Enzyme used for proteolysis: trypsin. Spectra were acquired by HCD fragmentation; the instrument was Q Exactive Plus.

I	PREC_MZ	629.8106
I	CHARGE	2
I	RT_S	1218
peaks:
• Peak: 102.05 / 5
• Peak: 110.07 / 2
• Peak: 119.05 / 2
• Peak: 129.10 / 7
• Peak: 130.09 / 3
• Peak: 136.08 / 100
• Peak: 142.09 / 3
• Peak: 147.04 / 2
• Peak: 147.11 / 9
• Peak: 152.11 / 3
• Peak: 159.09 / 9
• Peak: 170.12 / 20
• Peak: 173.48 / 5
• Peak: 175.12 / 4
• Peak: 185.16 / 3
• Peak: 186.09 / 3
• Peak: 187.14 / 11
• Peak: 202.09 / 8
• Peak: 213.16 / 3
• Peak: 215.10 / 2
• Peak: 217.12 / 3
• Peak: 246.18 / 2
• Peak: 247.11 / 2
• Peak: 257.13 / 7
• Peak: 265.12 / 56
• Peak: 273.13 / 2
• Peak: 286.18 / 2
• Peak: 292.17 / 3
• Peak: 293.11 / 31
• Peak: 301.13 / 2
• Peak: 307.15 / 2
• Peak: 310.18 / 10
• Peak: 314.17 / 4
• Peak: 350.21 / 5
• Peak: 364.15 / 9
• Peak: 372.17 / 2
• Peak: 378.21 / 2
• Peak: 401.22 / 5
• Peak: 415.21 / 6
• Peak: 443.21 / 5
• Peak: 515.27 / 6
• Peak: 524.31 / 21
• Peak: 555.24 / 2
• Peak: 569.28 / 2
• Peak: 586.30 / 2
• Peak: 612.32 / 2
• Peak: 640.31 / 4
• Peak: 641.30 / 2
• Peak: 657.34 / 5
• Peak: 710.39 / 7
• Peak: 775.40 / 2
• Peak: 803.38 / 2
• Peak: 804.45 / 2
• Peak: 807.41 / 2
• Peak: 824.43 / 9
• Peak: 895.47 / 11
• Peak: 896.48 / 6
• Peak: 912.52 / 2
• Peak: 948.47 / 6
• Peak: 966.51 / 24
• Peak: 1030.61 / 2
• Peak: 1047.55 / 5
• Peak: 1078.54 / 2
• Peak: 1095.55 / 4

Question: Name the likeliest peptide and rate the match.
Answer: YEAANWK(hib)YK
Probability correct: 90%

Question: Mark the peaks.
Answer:
y1 147.11
y2 310.18
y3 524.31
y4 710.39
y5 824.43
y6 895.47
y7 966.51
y8 1095.55
b2 293.11
b3 364.15
y1-H2O 129.10
y1-NH3 130.09
y2-H2O 292.17
y5-NH3 807.41
a2 265.12
int AN 186.09
int AAN 257.13
int NW-CO 273.13
int NW 301.13
int K(hib)Y-CO 350.21
int ANW 372.17
int K(hib)Y 378.21
int WK(hib) 401.22
int AANW 443.21
int ANWK(hib) 586.30
immonium E 102.05
immonium Y 136.08
immonium W 159.09